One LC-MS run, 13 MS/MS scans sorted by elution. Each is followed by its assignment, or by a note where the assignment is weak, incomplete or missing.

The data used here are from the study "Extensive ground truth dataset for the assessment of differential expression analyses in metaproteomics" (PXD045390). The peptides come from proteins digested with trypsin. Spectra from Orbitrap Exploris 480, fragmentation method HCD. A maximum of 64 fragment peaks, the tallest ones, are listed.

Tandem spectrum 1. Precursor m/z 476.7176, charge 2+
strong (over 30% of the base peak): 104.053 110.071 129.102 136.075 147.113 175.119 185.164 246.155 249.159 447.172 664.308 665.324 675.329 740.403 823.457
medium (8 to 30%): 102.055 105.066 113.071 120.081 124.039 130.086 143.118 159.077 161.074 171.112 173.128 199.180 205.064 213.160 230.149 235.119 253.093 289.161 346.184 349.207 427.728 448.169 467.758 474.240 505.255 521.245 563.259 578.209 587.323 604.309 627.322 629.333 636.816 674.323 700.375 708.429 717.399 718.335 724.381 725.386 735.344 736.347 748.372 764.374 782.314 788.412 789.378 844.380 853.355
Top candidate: VAEEM(+15.99)MAR, probability 0.55; alternatively VAEEMM(+15.99)AR, probability 0.35
Observed mass: 951.421 Da
Fragment matches, assuming the first:
175.12	y_1
246.16	y_2
782.31	y_6
853.36	y_7
171.11	b_2
143.12	a_2
102.06	immonium E
104.05	immonium M
Likely also present: DHGHMLATGMEAR (3+), giving b_2 253.09, b_4 447.17, y_5 563.26, b_5 578.21, y_6 664.31, y_7 735.34

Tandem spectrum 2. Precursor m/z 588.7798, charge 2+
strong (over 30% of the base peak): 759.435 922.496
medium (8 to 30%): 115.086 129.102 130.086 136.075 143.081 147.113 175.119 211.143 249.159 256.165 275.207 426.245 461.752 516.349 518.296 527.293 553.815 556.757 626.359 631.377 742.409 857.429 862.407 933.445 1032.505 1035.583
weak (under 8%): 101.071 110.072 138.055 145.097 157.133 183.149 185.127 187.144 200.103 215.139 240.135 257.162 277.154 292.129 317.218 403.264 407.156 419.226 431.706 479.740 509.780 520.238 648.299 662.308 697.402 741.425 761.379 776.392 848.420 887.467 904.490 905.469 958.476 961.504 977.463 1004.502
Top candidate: ATM(+15.99)C(+57.02)AVTPPGR, probability 0.90
Elemental formula: C47H81N15O16S2 | Precursor mass error: +2.0 ppm | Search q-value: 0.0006 | Observed mass: 1175.545 Da
Fragment matches:
175.12	y_1
426.25	y_4
527.29	y_5
626.36	y_6
697.40	y_7
857.43	y_8
145.10	a_2
292.13	a_3
Likely also present: AAIYQDIQKK (2+), giving b_2 143.08, y_1 147.11, b_3 256.17, y_2 275.21, y_3 403.26, b_4 419.23, y_4 516.35, y_5 631.38, y_6 759.44, y_7 922.50, y_8 1035.58

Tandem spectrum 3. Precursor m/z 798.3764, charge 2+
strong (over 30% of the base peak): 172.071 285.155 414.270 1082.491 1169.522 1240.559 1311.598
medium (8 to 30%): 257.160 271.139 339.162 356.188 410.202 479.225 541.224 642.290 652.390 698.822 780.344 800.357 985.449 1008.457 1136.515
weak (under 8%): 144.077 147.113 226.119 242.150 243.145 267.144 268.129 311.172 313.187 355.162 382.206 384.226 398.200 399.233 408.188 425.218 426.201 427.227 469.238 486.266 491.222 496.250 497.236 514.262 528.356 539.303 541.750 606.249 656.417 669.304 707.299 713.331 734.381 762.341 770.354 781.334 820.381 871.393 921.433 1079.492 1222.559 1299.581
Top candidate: NGLAASPNASAYC(+57.02)TAK, probability 0.99
Elemental formula: C66H106N20O24S | Precursor mass error: -1.7 ppm | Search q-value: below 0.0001 | Observed mass: 1594.738 Da
Fragment matches:
147.11	y_1
479.23	y_4
642.29	y_5
713.33	y_6
800.36	y_7
871.39	y_8
985.45	y_9
1082.49	y_10
541.75	y_10^2
1169.52	y_11
1240.56	y_12
1311.60	y_13
172.07	b_2
285.16	b_3
356.19	b_4
427.23	b_5
514.26	b_6
1222.56	y_12-H2O
267.14	b_3-H2O
268.13	b_3-NH3
339.16	b_4-NH3
410.20	b_5-NH3
496.25	b_6-H2O
497.24	b_6-NH3
144.08	a_2
257.16	a_3
399.23	a_5
486.27	a_6
242.15	int. GLA
313.19	int. GLAA

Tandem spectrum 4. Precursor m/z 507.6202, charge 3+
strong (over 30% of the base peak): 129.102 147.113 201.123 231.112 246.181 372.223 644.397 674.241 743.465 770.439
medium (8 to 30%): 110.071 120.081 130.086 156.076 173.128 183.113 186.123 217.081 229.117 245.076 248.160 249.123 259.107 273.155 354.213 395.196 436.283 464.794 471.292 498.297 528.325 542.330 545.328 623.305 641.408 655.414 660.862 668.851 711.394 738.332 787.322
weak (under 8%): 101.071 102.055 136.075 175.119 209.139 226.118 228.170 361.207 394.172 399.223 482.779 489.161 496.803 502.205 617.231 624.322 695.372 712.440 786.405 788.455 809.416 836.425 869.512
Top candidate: VTQLDIRPQPPEK, probability 0.90
Elemental formula: C67H113N19O21 | Precursor mass error: +1.9 ppm | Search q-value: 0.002 | Observed mass: 1519.839 Da
Fragment matches:
147.11	y_1
695.37	y_6
482.78	y_8^2
660.86	y_11^2
711.39	y_12^2
201.12	b_2
129.10	y_1-H2O
130.09	y_1-NH3
183.11	b_2-H2O
173.13	a_2
101.07	immonium Q
102.06	immonium E

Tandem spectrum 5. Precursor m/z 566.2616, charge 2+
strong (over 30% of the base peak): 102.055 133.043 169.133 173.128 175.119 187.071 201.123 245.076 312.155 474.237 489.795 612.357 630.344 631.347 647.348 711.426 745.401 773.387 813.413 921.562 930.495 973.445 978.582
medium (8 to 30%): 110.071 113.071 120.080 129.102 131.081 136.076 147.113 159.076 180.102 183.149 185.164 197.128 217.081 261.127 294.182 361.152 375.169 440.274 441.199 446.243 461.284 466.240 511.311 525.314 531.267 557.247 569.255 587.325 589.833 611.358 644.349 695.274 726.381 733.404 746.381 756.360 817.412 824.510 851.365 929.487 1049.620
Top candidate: GTC(+57.02)SDGFLFK, probability 0.90
Elemental formula: C50H74N12O16S | Precursor mass error: +1.8 ppm | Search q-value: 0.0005 | Observed mass: 1130.509 Da
Fragment matches:
147.11	y_1
294.18	y_2
611.36	y_5
726.38	y_6
813.41	y_7
973.45	y_8
159.08	b_2
129.10	y_1-H2O
131.08	a_2
120.08	immonium F
133.04	immonium C(cam)
Likely also present: IM(+15.99)NVIGEPVDEAGPLVTAHKR (4+), giving y_1 175.12, b_2 261.13, b_3 375.17, y_3 440.27, b_4 474.24, y_4 511.31, b_5 587.33, y_5 612.36, y_6 711.43, b_7 773.39, y_7 824.51, y_8 921.56, y_9 978.58, y_10 1049.62

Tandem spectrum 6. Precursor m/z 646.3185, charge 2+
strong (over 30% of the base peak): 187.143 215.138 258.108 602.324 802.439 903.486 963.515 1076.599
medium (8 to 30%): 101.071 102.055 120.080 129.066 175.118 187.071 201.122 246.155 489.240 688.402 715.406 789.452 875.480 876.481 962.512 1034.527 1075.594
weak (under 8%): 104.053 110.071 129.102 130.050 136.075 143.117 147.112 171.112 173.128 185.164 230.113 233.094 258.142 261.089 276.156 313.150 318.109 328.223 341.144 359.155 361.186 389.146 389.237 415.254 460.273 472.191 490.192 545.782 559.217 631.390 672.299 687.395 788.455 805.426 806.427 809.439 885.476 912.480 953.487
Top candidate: AGEMTSILQDAR, probability 0.99
Elemental formula: C52H90N16O20S | Precursor mass error: -1.0 ppm | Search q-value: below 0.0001 | Observed mass: 1290.622 Da
Fragment matches:
175.12	y_1
246.16	y_2
489.24	y_4
602.32	y_5
715.41	y_6
802.44	y_7
903.49	y_8
1034.53	y_9
129.07	b_2
258.11	b_3
389.15	b_4
490.19	b_5
885.48	y_8-H2O
559.22	b_6-H2O
672.30	b_7-H2O
101.07	a_2
230.11	a_3
173.13	int. SI-CO
187.07	int. GE
201.12	int. SI
233.09	int. MT
261.09	int. EM
318.11	int. GEM
102.06	immonium E
104.05	immonium M
Likely also present: TIISSTGGIALEK (2+), giving y_1 147.11, b_2 215.14, y_2 276.16, b_3 328.22, y_3 389.24, b_4 415.25, y_4 460.27, y_9 875.48, y_10 962.51, y_11 1075.59

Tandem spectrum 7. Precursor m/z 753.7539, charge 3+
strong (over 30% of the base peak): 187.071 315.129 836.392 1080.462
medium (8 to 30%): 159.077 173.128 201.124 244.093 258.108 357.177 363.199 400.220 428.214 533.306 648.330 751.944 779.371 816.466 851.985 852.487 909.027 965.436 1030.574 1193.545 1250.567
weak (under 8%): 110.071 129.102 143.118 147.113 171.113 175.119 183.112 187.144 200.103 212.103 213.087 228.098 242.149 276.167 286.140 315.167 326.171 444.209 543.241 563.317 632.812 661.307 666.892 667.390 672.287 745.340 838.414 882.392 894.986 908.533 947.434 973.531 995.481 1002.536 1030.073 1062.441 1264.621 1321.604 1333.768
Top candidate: TVNELAEGLPISRPAVSQHLK, probability 0.90
Elemental formula: C99H167N29O31 | Precursor mass error: +0.7 ppm | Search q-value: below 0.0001 | Observed mass: 2258.240 Da
Fragment matches:
147.11	y_1
666.89	y_12^2
751.94	y_14^2
816.47	y_15^2
851.99	y_16^2
908.53	y_17^2
1030.07	y_19^2
201.12	b_2
315.17	b_3
444.21	b_4
129.10	y_1-H2O
183.11	b_2-H2O
173.13	a_2
110.07	immonium H
667.39	y_12^2 13C
852.49	y_16^2 13C
909.03	y_17^2 13C
1030.57	y_19^2 13C

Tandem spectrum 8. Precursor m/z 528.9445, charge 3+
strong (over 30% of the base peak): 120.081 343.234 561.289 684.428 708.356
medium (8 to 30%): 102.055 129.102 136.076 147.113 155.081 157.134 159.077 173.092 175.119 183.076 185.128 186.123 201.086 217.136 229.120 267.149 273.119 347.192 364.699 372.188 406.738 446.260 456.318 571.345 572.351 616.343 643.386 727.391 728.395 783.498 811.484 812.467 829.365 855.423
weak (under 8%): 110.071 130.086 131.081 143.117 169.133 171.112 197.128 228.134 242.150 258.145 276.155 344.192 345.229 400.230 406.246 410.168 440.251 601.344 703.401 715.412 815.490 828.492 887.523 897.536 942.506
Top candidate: ALVSSDEAPVDVVQR, probability 0.90
Elemental formula: C67H113N19O25 | Precursor mass error: -2.4 ppm | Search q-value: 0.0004 | Observed mass: 1583.812 Da
Fragment matches:
175.12	y_1
616.34	y_5
715.41	y_6
812.47	y_7
406.74	y_7^2
185.13	b_2
440.25	b_5-H2O
157.13	a_2
102.06	immonium E
Likely also present: TGNVLDIPVK (2+), giving y_1 147.11, b_2 159.08, b_3 273.12, y_3 343.23, b_4 372.19, y_4 456.32, y_5 571.35, y_6 684.43, y_7 783.50

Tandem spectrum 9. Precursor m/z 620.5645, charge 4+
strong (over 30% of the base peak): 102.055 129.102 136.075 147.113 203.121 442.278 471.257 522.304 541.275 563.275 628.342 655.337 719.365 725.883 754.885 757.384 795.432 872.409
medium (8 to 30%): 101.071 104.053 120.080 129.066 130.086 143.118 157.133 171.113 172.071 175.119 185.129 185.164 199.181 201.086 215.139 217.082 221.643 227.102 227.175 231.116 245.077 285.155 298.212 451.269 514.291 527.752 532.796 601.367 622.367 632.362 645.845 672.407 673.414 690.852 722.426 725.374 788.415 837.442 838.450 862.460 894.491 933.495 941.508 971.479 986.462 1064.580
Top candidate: RADVDAFHAAAIAAGAVDEGEPGLR, probability 0.90
Elemental formula: C106H167N33O36 | Precursor mass error: +1.5 ppm | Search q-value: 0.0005 | Observed mass: 2478.229 Da
Fragment matches:
175.12	y_1
442.28	y_4
221.64	y_4^2
628.34	y_6
757.38	y_7
872.41	y_8
971.48	y_9
527.75	b_10^2
563.28	b_11^2
655.34	b_13^2
690.85	b_14^2
719.37	b_15^2
754.89	b_16^2
102.06	immonium E
120.08	immonium F

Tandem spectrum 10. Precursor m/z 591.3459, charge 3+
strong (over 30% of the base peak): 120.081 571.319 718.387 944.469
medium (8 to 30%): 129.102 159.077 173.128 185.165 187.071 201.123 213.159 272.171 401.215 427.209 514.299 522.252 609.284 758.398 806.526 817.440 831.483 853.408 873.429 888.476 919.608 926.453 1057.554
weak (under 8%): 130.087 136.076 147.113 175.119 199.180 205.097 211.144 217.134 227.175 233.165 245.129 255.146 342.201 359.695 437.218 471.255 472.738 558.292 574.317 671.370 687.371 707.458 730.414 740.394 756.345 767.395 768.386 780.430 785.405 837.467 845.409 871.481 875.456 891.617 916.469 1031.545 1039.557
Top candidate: VLNIRPLIPFSPYDK, probability 0.90
Elemental formula: C85H134N20O21 | Precursor mass error: +7.1 ppm | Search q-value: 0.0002 | Observed mass: 1771.016 Da
Fragment matches:
147.11	y_1
522.25	y_4
609.28	y_5
756.35	y_6
853.41	y_7
427.21	y_7^2
780.43	y_13^2
213.16	b_2
806.53	b_7
919.61	b_8
129.10	y_1-H2O
130.09	y_1-NH3
185.17	a_2
891.62	a_8
120.08	immonium F
136.08	immonium Y
Likely also present: DAGKVSLSDAIFGLEPR (3+), giving y_1 175.12, b_2 187.07, y_2 272.17, y_3 401.22, b_5 471.26, y_4 514.30, y_5 571.32, b_7 671.37, y_6 718.39, b_8 758.40, b_9 873.43, b_10 944.47, b_11 1057.55

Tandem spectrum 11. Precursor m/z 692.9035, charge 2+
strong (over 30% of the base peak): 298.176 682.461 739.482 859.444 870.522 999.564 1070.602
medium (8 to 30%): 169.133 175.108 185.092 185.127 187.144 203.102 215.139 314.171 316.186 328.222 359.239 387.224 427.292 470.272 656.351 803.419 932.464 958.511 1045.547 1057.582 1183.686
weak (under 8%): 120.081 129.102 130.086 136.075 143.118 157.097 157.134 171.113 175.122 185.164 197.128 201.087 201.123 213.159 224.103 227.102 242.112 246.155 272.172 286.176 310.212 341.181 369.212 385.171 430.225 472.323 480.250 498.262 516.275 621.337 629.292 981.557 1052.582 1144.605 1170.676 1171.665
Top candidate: TLLVVPC(+57.02)LISNR, probability 0.90
Elemental formula: C61H109N17O17S | Precursor mass error: +1.2 ppm | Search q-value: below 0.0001 | Observed mass: 1383.792 Da
Fragment matches:
859.44	y_7
430.23	y_7^2
958.51	y_8
1057.58	y_9
215.14	b_2
328.22	b_3
427.29	b_4
197.13	b_2-H2O
310.21	b_3-H2O
187.14	a_2
Likely also present: TTIAEMGPLLLAR (2+), giving b_2 203.10, y_2 246.16, b_3 316.19, y_3 359.24, b_4 387.22, y_4 472.32, y_6 682.46, y_7 739.48, y_8 870.52, y_9 999.56, y_10 1070.60, y_11 1183.69

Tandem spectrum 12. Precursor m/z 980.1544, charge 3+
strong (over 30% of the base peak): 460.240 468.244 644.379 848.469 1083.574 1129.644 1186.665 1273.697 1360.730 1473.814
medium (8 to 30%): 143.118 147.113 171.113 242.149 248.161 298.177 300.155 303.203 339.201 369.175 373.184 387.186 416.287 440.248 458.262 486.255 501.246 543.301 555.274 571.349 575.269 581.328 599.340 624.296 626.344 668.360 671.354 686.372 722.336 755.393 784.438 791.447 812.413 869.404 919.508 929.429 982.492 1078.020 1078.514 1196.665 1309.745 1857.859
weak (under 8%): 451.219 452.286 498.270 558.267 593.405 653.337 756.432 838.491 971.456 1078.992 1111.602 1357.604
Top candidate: GMLQAGIIPVTPFQQNC(+57.02)TIFFDPDTK, probability 0.98
Elemental formula: C133H204N32O39S2 | Precursor mass error: +0.3 ppm | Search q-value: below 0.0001 | Observed mass: 2937.441 Da
Fragment matches:
147.11	y_1
248.16	y_2
460.24	y_4
575.27	y_5
722.34	y_6
869.40	y_7
982.49	y_8
1357.60	y_11
1857.86	y_15
929.43	y_15^2
1078.02	y_18^2
501.25	b_5
558.27	b_6
671.35	b_7
784.44	b_8
653.34	b_7-H2O
1078.51	y_18^2 13C
Likely also present: GIESVLSSGPLAGFPMLGVK (2+), giving b_2 171.11, b_3 300.16, y_3 303.20, b_4 387.19, y_4 416.29, b_5 486.26, b_6 599.34, y_6 644.38, b_7 686.37, y_7 791.45, y_8 848.47, y_9 919.51, b_12 1111.60, y_11 1129.64, y_12 1186.67, y_13 1273.70, y_14 1360.73, y_15 1473.81

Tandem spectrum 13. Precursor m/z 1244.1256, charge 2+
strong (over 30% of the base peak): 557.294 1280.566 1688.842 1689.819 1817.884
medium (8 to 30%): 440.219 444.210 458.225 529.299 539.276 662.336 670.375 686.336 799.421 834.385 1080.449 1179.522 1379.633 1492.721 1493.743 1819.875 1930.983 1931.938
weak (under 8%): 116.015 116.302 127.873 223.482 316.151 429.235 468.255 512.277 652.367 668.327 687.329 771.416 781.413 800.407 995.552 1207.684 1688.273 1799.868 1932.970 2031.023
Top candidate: LGASEVIEPVLVTVMDGDVEAMGR, probability 0.90
Elemental formula: C106H179N27O37S2 | Precursor mass error: -1.2 ppm | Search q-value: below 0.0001 | Observed mass: 2486.237 Da
Fragment matches:
662.34	y_6
834.39	y_8
1080.45	y_10
1179.52	y_11
1280.57	y_12
1379.63	y_13
1492.72	y_14
1688.84	y_16
1817.88	y_17
1930.98	y_18
458.23	b_5
557.29	b_6
670.38	b_7
799.42	b_8
995.55	b_10
1207.68	b_12
1799.87	y_17-H2O
440.22	b_5-H2O
539.28	b_6-H2O
652.37	b_7-H2O
781.41	b_8-H2O
529.30	a_6
316.15	int. SEV
429.24	int. SEVI